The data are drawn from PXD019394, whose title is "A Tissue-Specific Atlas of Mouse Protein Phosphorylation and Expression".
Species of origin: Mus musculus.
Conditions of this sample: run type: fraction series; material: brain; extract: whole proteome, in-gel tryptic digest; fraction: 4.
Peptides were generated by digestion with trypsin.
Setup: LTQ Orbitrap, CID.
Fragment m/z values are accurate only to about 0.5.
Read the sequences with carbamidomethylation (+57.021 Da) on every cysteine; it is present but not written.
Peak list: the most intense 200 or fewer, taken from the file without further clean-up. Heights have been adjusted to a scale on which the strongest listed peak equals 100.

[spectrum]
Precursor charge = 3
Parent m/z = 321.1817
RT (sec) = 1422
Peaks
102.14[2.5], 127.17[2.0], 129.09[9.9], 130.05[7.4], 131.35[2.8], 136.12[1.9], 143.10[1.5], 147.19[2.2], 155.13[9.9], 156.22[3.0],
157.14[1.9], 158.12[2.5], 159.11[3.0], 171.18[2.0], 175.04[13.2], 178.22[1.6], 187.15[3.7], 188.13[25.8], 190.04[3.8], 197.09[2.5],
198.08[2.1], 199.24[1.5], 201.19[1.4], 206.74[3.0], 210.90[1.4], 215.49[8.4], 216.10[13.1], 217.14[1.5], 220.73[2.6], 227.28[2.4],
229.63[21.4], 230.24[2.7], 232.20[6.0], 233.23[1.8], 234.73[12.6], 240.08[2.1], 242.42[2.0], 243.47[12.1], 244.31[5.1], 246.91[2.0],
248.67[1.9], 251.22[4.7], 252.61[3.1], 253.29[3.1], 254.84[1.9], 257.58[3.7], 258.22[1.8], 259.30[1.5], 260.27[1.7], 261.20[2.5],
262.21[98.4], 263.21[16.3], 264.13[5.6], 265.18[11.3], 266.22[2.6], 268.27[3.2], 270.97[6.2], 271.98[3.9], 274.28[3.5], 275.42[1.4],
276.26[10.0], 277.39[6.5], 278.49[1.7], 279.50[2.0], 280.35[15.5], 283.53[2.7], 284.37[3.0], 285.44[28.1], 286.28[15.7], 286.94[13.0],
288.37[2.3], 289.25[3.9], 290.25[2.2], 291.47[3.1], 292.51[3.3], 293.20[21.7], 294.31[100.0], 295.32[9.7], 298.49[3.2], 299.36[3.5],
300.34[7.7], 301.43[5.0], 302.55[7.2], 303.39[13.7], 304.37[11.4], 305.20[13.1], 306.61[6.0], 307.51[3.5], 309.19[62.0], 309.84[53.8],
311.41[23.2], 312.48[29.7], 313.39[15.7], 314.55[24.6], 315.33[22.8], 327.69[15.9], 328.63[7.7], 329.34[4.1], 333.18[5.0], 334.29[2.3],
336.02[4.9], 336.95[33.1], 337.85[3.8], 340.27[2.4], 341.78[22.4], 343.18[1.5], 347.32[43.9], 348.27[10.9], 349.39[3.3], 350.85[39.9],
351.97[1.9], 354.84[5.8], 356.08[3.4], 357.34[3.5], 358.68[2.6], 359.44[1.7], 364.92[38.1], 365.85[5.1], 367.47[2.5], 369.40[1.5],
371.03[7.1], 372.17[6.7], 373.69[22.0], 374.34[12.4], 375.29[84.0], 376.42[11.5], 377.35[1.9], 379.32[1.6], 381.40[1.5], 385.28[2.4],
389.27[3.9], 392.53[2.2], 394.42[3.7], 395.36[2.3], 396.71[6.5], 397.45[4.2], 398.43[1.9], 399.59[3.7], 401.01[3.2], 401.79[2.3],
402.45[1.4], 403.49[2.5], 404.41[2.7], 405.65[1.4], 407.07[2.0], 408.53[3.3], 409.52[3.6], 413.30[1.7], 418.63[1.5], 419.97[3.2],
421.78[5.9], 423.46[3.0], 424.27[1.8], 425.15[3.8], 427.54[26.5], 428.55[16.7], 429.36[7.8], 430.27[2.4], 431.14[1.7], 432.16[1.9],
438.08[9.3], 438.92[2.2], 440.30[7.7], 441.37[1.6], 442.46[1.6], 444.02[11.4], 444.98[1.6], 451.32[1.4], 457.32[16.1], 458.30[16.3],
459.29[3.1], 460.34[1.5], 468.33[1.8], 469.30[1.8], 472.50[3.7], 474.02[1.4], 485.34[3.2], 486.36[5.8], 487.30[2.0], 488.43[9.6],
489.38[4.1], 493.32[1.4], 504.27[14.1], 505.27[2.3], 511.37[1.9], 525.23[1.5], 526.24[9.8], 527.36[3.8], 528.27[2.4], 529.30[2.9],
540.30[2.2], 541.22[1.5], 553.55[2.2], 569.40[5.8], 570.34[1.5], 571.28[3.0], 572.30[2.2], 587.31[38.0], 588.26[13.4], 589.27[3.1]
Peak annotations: y1 (175.04), y2 (262.21), y3 (375.29), y4 (504.27), y6^2 (373.69), y7^2 (438.08), b2 (216.10), b4 (458.30), b4^2 (229.63), b5 (587.31), b5^2 (294.31), b6^2 (350.85), a2 or y3^2 (188.13), y3 isotope (376.42), b4 isotope (459.29), y4 isotope (505.27), b5 isotope (588.26)
Possible sequences:
  SKLEELSR (firm)
PTMs: none; Calculated monoisotopic mass: 960.5240 Da; Error: -0.8 ppm; Share of listed intensity explained: 31%; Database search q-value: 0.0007